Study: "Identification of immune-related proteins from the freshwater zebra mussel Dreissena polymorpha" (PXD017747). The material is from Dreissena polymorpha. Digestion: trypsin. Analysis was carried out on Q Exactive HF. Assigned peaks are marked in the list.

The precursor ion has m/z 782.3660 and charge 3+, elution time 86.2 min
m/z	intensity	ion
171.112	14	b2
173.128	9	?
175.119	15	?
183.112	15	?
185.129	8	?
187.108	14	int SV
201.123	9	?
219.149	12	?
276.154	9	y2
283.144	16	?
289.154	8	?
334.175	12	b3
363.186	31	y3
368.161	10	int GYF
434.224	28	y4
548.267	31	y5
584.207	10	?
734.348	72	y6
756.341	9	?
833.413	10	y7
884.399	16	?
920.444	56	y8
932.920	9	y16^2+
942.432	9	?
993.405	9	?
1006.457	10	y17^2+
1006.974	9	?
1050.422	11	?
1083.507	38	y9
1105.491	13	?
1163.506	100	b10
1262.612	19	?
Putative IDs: {"LGYFVNAFNDVYSVWNASEK + a sodium ion in place of a proton (+21.982 Da) (site open)": "90%"}
From protein: Transcobalamin-like C-terminal domain-containing protein (DPMN_089122, A0A9D4KVD0)
Residues: 86-105
Protein's organism: Dreissena polymorpha
Observed mass: 2344.076 Da